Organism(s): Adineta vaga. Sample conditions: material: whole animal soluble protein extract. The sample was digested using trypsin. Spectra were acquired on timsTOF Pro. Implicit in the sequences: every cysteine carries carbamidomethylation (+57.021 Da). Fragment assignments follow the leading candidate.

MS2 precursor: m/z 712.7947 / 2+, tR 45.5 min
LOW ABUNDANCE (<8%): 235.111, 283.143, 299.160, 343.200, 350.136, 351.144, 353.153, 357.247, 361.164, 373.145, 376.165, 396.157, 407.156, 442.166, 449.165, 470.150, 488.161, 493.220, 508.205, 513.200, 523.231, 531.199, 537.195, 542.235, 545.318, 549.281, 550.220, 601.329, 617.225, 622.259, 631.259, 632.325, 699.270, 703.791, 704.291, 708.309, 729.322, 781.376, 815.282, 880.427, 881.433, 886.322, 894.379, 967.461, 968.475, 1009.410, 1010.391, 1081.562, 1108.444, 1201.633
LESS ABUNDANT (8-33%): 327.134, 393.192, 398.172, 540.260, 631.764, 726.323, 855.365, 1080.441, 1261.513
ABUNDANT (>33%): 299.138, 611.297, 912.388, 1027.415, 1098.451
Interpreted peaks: {"393.192": "y(3)", "540.260": "y(4)", "611.297": "y(5)", "726.323": "y(6)", "855.365": "y(7)", "912.388": "y(8)", "1027.415": "y(9)", "1098.451": "y(10)", "1261.513": "y(11)", "631.259": "y(11)^2", "327.134": "b(2)", "398.172": "b(3)", "513.200": "b(4)", "699.270": "b(6)", "376.165": "y(3)-17", "523.231": "y(4)-17", "708.309": "y(6)-18", "894.379": "y(8)-18", "1009.410": "y(9)-18", "1010.391": "y(9)-17", "1080.441": "y(10)-18", "622.259": "y(11)-18^2", "299.138": "a(2)", "703.791": "precursor-18^2", "350.136": "int YAD", "407.156": "int YADG", "704.291": "precursor-18^2 13C"}
Proposed sequence: YYADGEDAFSMR 99%
Mods: none | Chemical formula: C62H85N15O22S | Calculated monoisotopic mass: 1423.5714 Da | Measured neutral mass: 1423.575 Da